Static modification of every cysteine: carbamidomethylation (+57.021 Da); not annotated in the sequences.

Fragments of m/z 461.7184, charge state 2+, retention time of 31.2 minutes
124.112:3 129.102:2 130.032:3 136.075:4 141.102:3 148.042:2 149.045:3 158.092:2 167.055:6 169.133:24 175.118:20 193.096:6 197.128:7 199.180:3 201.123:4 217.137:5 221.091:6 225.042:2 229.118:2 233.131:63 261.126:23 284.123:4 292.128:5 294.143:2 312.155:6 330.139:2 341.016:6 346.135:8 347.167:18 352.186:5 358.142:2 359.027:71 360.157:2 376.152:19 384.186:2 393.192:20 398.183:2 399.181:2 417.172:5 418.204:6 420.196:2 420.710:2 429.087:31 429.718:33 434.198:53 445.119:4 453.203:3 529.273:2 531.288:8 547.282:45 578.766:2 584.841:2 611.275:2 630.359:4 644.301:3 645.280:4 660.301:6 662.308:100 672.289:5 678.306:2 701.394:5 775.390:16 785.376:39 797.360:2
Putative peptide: M[+15.9949]LDISGDR
Confidence in the match: high
Modifications: oxidation on M1
Precursor error: -0.4 ppm
Matched intensity: 58%
Bond coverage: 6 of 7
Neutral mass: 921.422 Da
Order not shown by the fragments: G6-D7
Labelled peaks: 158.092 -> y1-NH3 | 175.118 -> y1 | 197.128 -> b2-CH4SO | 201.123 -> int IS | 229.118 -> int LD | 233.131 -> a2 | 261.126 -> b2 | 312.155 -> b3-CH4SO | 330.139 -> y3-NH3 | 347.167 -> y3 | 358.142 -> b3-H2O | 376.152 -> b3 | 417.172 -> y4-NH3 | 429.718 -> precursor-CH4SO++ | 434.198 -> y4 | 453.203 -> precursor-NH3++ | 529.273 -> y5-H2O | 547.282 -> y5 | 644.301 -> y6-H2O | 645.280 -> y6-NH3 | 662.308 -> y6 | 775.390 -> y7

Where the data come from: Organism(s): Homo sapiens. For digestion, trypsin was used. Fragmentation method: HCD.